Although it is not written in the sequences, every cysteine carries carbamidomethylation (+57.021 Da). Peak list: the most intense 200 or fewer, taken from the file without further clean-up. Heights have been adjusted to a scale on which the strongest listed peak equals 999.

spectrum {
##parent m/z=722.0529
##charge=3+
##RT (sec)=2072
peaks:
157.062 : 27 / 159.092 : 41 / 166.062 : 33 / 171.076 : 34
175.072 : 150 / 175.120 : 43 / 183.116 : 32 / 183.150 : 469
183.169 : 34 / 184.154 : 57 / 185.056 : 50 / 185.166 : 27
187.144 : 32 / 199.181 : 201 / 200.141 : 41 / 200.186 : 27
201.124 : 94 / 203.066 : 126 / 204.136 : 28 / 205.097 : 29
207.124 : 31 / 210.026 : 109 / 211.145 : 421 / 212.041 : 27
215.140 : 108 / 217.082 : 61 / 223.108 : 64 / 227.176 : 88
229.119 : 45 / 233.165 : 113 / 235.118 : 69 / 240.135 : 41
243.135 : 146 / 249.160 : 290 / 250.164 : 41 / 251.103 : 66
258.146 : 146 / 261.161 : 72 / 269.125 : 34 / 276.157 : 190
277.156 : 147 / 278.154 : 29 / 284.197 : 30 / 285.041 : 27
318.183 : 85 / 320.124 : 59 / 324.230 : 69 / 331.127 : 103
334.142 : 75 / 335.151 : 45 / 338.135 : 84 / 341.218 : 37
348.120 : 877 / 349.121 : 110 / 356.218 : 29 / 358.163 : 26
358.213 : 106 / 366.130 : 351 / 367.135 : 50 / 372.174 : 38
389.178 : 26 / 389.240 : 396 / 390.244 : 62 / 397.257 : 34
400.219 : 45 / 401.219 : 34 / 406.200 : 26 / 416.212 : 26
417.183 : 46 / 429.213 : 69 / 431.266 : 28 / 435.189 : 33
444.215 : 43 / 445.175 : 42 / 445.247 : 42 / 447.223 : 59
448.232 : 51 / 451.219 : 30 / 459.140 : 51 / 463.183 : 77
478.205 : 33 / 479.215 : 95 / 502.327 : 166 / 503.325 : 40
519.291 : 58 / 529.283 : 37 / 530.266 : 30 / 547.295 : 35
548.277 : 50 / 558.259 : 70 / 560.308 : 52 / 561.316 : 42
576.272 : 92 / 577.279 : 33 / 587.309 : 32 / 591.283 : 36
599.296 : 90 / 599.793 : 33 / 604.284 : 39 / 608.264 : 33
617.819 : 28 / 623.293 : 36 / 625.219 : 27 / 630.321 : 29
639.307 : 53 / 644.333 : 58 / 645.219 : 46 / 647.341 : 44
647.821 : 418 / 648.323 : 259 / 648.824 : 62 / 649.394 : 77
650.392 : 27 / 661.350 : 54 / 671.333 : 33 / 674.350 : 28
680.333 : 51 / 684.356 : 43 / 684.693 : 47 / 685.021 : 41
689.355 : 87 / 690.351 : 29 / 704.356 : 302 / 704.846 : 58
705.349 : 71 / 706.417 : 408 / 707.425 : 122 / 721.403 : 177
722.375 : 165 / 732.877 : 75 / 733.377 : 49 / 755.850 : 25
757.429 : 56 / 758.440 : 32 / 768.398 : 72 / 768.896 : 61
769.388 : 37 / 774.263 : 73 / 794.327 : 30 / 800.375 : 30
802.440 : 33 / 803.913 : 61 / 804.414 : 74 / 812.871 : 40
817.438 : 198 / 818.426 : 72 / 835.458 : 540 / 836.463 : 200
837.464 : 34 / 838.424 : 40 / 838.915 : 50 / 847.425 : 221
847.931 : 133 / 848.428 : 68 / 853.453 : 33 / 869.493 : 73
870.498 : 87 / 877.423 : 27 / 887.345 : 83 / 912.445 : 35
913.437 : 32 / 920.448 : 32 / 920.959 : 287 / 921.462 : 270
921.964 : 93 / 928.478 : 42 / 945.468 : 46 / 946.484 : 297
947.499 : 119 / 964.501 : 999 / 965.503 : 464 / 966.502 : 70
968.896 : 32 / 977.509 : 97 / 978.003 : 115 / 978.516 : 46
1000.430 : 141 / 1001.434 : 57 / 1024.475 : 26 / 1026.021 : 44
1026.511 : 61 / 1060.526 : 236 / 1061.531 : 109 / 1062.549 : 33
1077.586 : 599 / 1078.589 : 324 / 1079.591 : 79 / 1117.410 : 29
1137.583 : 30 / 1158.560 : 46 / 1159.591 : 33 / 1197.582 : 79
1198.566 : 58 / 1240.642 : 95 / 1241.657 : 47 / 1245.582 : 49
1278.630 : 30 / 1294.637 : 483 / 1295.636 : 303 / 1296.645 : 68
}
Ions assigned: y1 at 175.120, y2 at 335.151, y3 at 448.232, y5 at 647.341, y6 at 704.356, y7 at 817.438, y8 at 946.484, y9 at 1060.526, y10 at 1197.582, y10 2+ at 599.296, y11 at 1294.637, y11 2+ at 647.821, y13 2+ at 732.877, y14 2+ at 768.398, y15 2+ at 803.913, y16 2+ at 847.425, y17 2+ at 920.959, y18 2+ at 977.509, y19 2+ at 1026.021, y19 3+ at 684.356, b2 at 211.145, b3 at 324.230, b8 at 757.429, b9 at 870.498, b13 2+ at 674.350, y8-H2O at 928.478, y11-NH3 2+ at 639.307, y16-H2O 2+ at 838.424, y16-NH3 2+ at 838.915, y17-NH3 2+ at 912.445, a2 at 183.150, internal PLF at 358.213, internal PLFS at 445.247, internal PHNE at 478.205, a2 isotope at 184.154, y10 2+ isotope at 599.793, y11 2+ isotope at 648.323, y11 2+ 2nd isotope at 648.824, y19 3+ isotope at 684.693, y19 3+ 2nd isotope at 685.021, y13 2+ isotope at 733.377, y14 2+ isotope at 768.896, y15 2+ isotope at 804.414, y16 2+ isotope at 847.931, y16 2+ 2nd isotope at 848.428, y17 2+ isotope at 921.462, y17 2+ 2nd isotope at 921.964, y18 2+ isotope at 978.003, y9 isotope at 1061.531, y11 isotope at 1295.636, y11 2nd isotope at 1296.645
Hits:
#1 IPLFSAAGLPHNEIGAQICR, confident
Error: +5.1 ppm; Stretches of unproven order: A16-Q17
Further peaks fit a co-eluting peptide: DSYLEEGFILEK (2+, m/z 721.86): b2 at 203.066, y2 at 276.157, b3 at 366.130, y3 at 389.240, b4 at 479.215, y4 at 502.327, y5 at 649.394, y6 at 706.417, b7 at 794.327, y7 at 835.458, y8 at 964.501, y9 at 1077.586

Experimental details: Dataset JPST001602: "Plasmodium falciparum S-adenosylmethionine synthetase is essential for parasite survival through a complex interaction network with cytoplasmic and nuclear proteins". Sample conditions: organism: Plasmodium falciparum; strain: NF54; extract: streptavidin pull-down of biotinylated proteins; method: nanoLC-MS/MS Orbitrap Exploris 480 DDA positive mode. The proteins underwent trypsin digestion. The technique used to fragment the peptides was HCD.